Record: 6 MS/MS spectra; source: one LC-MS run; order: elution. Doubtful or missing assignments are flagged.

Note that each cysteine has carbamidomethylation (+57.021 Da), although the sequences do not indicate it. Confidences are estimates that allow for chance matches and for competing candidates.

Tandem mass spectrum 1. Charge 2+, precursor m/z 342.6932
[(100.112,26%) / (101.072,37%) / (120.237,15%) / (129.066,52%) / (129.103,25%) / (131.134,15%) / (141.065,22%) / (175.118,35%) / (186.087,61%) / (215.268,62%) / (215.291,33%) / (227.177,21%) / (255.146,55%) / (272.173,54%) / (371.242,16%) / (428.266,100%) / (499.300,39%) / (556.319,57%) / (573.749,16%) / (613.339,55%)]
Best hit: AGGAGVPR
Assignment confidence: near certain
Formula: C28H49N11O9; Cleavages seen: 7 of 7; Protein match: Lipoprotein LprC (lprC, A0A2I7W618)
Identified fragments: 428.27: y4; 186.09: b3; 556.32: y6; 255.15: y2-NH3; 613.34: y7; 272.17: y2; 129.07: b2; 499.30: y5; 101.07: a2; 175.12: y1; 371.24: y3

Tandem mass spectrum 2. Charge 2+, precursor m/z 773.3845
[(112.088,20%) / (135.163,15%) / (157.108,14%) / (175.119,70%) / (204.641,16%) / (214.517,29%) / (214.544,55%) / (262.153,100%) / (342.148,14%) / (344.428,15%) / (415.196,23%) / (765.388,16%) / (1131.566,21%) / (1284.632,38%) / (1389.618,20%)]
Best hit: REELQAQQTAESR
Assignment confidence: very likely
Formula: C61H104N22O25; Cleavages seen: 3 of 12; Protein match: Uncharacterized protein Rv2229c (Rv2229c, P9WLH3)
Identified fragments: 262.15: y2; 175.12: y1; 1284.63: b11; 415.20: b3; 1131.57: y10; 112.09: imm. R-NH3; 157.11: y1-H2O

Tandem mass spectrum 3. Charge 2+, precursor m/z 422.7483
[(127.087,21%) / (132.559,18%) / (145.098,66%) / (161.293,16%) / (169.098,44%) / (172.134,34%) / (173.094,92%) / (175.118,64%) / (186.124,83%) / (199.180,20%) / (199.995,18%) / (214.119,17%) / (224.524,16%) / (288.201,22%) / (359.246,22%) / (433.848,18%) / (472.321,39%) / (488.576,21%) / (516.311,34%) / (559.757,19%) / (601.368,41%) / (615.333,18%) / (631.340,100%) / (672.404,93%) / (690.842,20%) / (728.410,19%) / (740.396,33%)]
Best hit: TAAEILAR
Assignment confidence: near certain
Formula: C36H65N11O12; Cleavages seen: 5 of 7
Identified fragments: 672.40: y6; 173.09: b2; 145.10: a2; 175.12: y1; 601.37: y5; 472.32: y4; 359.25: y3

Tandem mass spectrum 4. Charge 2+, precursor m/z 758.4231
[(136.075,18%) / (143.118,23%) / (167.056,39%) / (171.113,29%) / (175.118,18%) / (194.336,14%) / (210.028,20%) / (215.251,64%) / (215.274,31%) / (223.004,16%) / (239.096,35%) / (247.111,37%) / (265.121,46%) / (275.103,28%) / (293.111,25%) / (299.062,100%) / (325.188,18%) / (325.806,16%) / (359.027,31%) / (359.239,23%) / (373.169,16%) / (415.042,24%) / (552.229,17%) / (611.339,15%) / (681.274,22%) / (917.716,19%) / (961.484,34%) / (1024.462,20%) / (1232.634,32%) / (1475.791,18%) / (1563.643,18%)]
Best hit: AVLTAVVNHHDALR
Assignment confidence: very likely
Formula: C66H110N22O19; Cleavages seen: 5 of 13; Protein match: Phenolphthiocerol/phthiocerol polyketide synthase subunit E (ppsE, P9WQE1)
Identified fragments: 961.48: y8; 1232.63: y11; 171.11: b2; 359.24: y3; 143.12: a2; 175.12: y1

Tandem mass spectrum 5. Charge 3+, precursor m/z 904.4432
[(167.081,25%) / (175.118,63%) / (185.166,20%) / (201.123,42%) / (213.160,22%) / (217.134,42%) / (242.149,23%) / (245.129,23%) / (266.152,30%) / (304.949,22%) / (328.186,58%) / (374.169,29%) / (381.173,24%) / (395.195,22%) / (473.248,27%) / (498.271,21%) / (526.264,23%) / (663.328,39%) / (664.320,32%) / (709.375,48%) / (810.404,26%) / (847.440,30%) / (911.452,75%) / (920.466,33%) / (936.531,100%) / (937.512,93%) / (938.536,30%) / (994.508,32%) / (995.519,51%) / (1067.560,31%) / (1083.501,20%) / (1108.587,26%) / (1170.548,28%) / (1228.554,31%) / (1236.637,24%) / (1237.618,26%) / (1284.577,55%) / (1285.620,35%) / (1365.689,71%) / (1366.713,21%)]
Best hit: IDPSVPFEVACLVGCGVTTGYGSAVR
Assignment confidence: toss-up
Identified fragments: 911.45: y9; 175.12: y1; 1284.58: y13; 709.38: y7; 201.12: a2; 1067.56: y11; 374.17: internal PFE; 810.40: y8; 395.20: b4-H2O
Likely co-fragmented peptide: IVDIGAELFAISAACVR/2 at m/z 902.98, with 213.16: b2; 328.19: b3; 847.44: y8; 994.51: y9; 1236.64: y11

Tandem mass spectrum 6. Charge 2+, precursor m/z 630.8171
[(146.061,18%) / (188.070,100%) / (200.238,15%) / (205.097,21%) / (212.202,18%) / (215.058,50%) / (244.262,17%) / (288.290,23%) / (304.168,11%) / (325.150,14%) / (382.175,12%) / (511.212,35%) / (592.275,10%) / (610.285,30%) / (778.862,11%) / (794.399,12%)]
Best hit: (pyro)-QGVGGEVLAYVW
Assignment confidence: near certain
Formula: C60H85N13O17; Cleavages seen: 7 of 11; Protein match: Small ribosomal subunit protein uS8 (rpsH, P9WH27)
Identified fragments: 511.21: b6; 610.29: b7; 205.10: y1; 325.15: b4; 794.40: b9; 382.18: b5; 304.17: y2; 592.28: b7-H2O

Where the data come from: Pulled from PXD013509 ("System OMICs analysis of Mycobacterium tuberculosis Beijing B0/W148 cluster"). Organism: Mycobacterium tuberculosis. Sample conditions: material: cells; medium: Middlebrook 7H9 with OADC; extract: whole-cell lysate, in-gel trypsin digest. Digestion: trypsin. Acquisition instrument: Q Exactive.